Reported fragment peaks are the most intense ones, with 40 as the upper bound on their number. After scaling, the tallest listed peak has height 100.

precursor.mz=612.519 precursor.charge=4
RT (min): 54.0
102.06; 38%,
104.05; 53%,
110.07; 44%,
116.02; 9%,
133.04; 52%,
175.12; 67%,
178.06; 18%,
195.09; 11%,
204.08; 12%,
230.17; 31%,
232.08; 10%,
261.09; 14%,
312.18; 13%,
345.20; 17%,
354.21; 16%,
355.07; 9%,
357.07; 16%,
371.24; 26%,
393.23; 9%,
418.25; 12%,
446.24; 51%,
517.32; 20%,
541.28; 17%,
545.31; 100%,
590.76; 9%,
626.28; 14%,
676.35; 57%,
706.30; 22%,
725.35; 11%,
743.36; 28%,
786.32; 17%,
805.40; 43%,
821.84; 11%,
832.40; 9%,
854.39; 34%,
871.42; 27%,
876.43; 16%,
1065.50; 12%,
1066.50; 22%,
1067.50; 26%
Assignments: y1+ at 175.12, y2+ at 312.18, y4+ at 541.28, y6+ at 743.36, y7+ at 871.42, y9+ at 1065.50, y10++ at 590.76, y11++ at 626.28, y12++ at 706.30, y13++ at 786.32, y14++ at 821.84, b1+ at 345.20, b2+ at 446.24, b3+ at 545.31, b4+ at 676.35, b5+ at 805.40, b6+ at 876.43, y6-H2O+ at 725.35, y7-NH3+ at 854.39, a2+ at 418.25, a3+ at 517.32, internal GH at 195.09, internal AC[+57.0215]-CO at 204.08, internal AC[+57.0215] at 232.08, internal ME at 261.09, imm. E at 102.06, imm. M at 104.05, imm. H at 110.07, imm. C(cam) at 133.04, cleaved tag at 230.17
Putative IDs:
  [+229.1629]-DTVMEAC[+57.0215]C[+57.0215]ADGHQMATQHR [99%]
Modifications: a TMT 6/10/11-plex tag on the N-terminus, carbamidomethylation on C7 and carbamidomethylation on C8
Theoretical neutral mass: 2446.0449 Da
Cleavages seen: 15 of 18
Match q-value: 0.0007
From protein: Fibulin-1 (FBLN1, A0A8P0P8W2)
Taxon: Canis lupus
Precursor neutral mass: 2446.047 Da
Peptide ends: one end was not made by the enzyme

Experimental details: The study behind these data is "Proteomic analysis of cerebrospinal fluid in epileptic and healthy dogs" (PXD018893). The sample material stems from Canis lupus familiaris. Sample details: material: cerebrospinal fluid. Protein digestion was performed with trypsin. The experiment used Q Exactive Plus as its mass spectrometer.